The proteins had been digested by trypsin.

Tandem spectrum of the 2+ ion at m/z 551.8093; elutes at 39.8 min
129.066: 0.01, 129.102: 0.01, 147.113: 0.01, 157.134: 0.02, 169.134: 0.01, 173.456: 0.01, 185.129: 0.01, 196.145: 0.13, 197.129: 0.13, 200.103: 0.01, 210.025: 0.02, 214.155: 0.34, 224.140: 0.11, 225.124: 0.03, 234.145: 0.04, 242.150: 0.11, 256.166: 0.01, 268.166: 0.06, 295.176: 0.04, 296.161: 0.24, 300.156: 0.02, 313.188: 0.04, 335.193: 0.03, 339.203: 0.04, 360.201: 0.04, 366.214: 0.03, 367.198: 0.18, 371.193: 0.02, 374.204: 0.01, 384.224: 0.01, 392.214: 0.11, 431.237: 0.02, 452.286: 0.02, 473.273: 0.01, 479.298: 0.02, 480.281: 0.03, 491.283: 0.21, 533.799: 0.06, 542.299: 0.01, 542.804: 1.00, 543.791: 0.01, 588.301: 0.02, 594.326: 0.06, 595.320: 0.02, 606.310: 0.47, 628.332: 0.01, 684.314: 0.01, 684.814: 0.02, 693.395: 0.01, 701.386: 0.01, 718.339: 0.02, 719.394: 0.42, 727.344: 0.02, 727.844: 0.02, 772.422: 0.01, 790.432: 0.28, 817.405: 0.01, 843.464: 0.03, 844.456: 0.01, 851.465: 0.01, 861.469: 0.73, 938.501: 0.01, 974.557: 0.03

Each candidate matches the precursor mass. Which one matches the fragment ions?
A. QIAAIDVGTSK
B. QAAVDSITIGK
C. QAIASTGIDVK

QIAAIDVGTSK, candidate A. b and y ions with a match: 15 for A, 3 for B and 8 for C.

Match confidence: 0.99
Annotated peaks: y1 at 147.113, y2 at 234.145, y3 at 335.193, y4 at 392.214, y5 at 491.283, y6 at 606.310, y7 at 719.394, y7^2+ at 360.201, y8 at 790.432, y9 at 861.469, y9^2+ at 431.237, y10 at 974.557, b2 at 242.150, b3 at 313.188, b4 at 384.224, y1-H2O at 129.102, y4-H2O at 374.204, y5-H2O at 473.273, y6-H2O at 588.301, y7-H2O at 701.386, y8-H2O at 772.422, y9-H2O at 843.464, b2-H2O at 224.140, b2-NH3 at 225.124, b3-H2O at 295.176, b3-NH3 at 296.161, b4-H2O at 366.214, b4-NH3 at 367.198, b5-H2O at 479.298, b5-NH3 at 480.281, b6-H2O at 594.326, b7-H2O at 693.395, b9-H2O at 851.465, b10-H2O at 938.501, a2 at 214.155, precursor-H2O^2+ at 542.804, IA-CO internal at 157.134, IA internal at 185.129, IAA internal at 256.166, AID internal at 300.156, AAID internal at 371.193